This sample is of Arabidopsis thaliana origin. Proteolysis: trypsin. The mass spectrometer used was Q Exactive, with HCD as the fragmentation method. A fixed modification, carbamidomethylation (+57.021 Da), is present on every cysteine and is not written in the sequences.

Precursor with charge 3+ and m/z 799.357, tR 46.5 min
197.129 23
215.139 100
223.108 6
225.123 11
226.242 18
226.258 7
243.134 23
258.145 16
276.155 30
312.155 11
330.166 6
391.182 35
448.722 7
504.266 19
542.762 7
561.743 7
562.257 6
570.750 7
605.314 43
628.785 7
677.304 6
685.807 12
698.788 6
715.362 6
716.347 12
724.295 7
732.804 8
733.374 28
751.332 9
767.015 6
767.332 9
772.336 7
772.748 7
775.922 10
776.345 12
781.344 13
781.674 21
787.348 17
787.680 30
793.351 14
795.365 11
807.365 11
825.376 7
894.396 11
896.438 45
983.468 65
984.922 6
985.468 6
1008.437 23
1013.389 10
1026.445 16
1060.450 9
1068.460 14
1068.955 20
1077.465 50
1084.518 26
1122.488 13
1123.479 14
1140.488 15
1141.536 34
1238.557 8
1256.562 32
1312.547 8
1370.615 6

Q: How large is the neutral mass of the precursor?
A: From (m/z − 1.00728) × 3 we get 2395.049 Da.

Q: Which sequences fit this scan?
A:
1) EISVDHGSSNNN[Deamidated]GTSYQTLDEK - secure, 99%

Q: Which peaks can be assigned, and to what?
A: a2 (215.14), y8 (983.47), y20(2+) (1077.47), y7 (896.44), y5 (605.31), y3 (391.18), y10 (1141.54), y11 (1256.56), y2 (276.16), y6 (733.37), y9 (1084.52), b2 (243.13), b10-18 (1008.44), y20-17(2+) (1068.96), y4 (504.27), y2-18 (258.15), b10 (1026.45), b11 (1140.49), precursor-18(3+) (793.35), y20-18(2+) (1068.46), b11-18 (1122.49), y6-17 (716.35), y12(2+) (685.81), b2-18 (225.12), b8-18 (807.37), b3-18 (312.16), b9-18 (894.40), y11-18 (1238.56), b13 (1312.55), y7(2+) (448.72), b8 (825.38), b11-18(2+) (561.74), b11(2+) (570.75), y9(2+) (542.76), y11(2+) (628.79), y6-18 (715.36), y12 (1370.62), b14-17(2+) (698.79), b3 (330.17)

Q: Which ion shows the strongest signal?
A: Identity of m/z 215.139: a2 - the first 2 residues (EI), charge 1+, minus CO.

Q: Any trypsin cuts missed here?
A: No missed sites.